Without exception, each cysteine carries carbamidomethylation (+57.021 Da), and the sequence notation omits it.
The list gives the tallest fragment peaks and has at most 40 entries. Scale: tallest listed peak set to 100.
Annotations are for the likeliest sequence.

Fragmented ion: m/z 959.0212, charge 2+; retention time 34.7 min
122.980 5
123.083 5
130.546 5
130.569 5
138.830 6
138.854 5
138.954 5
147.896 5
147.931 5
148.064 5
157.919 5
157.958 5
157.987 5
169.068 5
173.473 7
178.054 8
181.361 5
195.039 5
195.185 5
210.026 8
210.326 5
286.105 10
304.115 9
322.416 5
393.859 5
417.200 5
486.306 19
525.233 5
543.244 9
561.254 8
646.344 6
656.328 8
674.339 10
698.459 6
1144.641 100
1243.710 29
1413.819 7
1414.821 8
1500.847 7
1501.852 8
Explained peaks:
b(3)-H2O+: 286.11
b(3)+: 304.12
b(4)+: 417.20
y(4)+: 486.31
b(6)-H2O+: 543.24
b(6)+: 561.25
a(7)+: 646.34
b(7)-H2O+: 656.33
b(7)+: 674.34
y(6)+: 698.46
y(10)+: 1144.64
y(11)+: 1243.71
y(13)+: 1413.82
y(13)+ M+1: 1414.82
y(14)+: 1500.85
y(14)+ M+1: 1501.85
Candidate: SSELSGIVPFSDVIPTLR
Assignment confidence: very likely, 90%
Modifications: none | Formula: C86H141N21O28 | Calculated mass: 1916.0255 Da | Precursor error: +1.2 ppm | Share of listed intensity explained: 65% | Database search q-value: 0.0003 | Protein's organism: Kuenenia stuttgartiensis | Precursor neutral mass: 1916.028 Da

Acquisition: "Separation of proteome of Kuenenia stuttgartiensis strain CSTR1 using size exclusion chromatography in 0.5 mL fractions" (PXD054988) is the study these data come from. Taxon: Candidatus Kuenenia stuttgartensis. Sample details: run type: fraction series; strain: CSTR1; material: cell extract; extract: size exclusion fraction F4 (0.5 mL); fraction: F4. The proteins underwent trypsin digestion. Recorded with HCD fragmentation (instrument: Orbitrap Fusion).